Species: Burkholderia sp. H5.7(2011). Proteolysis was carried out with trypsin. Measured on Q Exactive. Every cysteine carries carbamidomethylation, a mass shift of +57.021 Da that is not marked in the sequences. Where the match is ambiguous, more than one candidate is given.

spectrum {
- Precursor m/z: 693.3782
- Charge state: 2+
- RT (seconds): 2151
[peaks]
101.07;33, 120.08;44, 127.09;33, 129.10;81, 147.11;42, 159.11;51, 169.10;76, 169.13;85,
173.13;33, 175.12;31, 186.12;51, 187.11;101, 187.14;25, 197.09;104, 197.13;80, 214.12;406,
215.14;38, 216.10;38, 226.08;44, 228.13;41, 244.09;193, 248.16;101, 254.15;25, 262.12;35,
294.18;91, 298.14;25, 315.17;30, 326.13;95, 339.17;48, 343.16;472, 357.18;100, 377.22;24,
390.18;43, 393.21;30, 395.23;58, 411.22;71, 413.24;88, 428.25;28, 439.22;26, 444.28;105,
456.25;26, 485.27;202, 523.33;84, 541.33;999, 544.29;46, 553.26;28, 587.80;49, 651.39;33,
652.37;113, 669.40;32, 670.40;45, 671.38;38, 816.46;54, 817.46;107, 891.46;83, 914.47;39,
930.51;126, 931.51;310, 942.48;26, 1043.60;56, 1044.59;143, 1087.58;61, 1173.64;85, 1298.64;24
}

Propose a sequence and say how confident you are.
VNEINFQPPVTK
ID confidence: high
Other possibilities: -

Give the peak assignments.
immonium Q (101.07) | immonium F (120.08) | y1-H2O (129.10) | y1 (147.11) | internal-PV-CO (169.13) | a2 (186.12) | b2-NH3 (197.09) | internal-PV (197.13) | b2 (214.12) | internal-NE-CO (216.10) | internal-NE-H2O (226.08) | internal-IN (228.13) | internal-NE (244.09) | y2 (248.16) | internal-NF (262.12) | internal-PPV (294.18) | a3 (315.17) | b3-NH3 (326.13) | internal-NEI-H2O (339.17) | b3 (343.16) | internal-NEI (357.18) | internal-NFQ (390.18) | internal-PPVT (395.23) | a4 (428.25) | b4-NH3 (439.22) | y4 (444.28) | b4 (456.25) | y5-H2O (523.33) | y5 (541.33) | b5-NH3 (553.26) | y6-NH3 (652.37) | y6 (669.40) | y7 (816.46) | y8 (930.51) | y9 (1043.60)